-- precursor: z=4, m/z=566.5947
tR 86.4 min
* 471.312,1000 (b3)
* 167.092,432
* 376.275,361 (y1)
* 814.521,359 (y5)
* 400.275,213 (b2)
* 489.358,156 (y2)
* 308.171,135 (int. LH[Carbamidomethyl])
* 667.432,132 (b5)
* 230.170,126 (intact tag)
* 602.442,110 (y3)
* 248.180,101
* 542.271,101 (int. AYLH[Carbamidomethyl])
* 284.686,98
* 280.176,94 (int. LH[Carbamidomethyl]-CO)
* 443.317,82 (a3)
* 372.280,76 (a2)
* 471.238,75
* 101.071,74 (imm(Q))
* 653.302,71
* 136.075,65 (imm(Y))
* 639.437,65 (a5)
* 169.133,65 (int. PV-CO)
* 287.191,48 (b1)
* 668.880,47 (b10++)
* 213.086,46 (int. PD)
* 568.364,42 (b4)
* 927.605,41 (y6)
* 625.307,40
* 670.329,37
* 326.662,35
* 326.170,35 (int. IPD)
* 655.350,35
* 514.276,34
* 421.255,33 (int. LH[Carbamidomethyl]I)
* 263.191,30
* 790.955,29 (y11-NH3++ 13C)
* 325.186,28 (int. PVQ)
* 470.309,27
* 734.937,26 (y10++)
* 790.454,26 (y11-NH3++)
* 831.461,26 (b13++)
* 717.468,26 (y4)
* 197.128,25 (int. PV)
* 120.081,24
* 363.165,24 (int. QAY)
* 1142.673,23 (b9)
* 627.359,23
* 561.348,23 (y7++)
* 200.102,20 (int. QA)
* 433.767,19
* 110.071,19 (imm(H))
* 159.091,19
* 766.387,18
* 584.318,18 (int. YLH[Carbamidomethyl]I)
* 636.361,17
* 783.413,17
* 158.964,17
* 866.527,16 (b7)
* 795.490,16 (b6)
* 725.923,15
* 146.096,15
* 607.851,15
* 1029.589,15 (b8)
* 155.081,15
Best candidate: [TMT6plex]-GLAPVQAYLH[Carbamidomethyl]IPDIIK[TMT6plex] - 90%
PTMs: a TMT 6/10/11-plex tag on the N-terminus, carbamidomethylation on H10 and a TMT 6/10/11-plex tag on K16
Error: -0.4 ppm
Share of listed intensity explained: 76%
Bond coverage: 15 of 15
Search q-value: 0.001
Observed mass: 2262.350 Da
Residues whose order the peaks leave open: none

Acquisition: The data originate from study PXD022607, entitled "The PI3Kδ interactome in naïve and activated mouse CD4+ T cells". Species: Mus musculus. Sample conditions: material: CD4+ T cell blasts; extract: streptavidin affinity purification; mixed: p110δ-AviTag vs control pull-down, unstimulated vs TCR-stimulated. Proteolytic enzyme: trypsin. The peptide ions were fragmented by HCD; the mass spectrometer was Q Exactive Plus.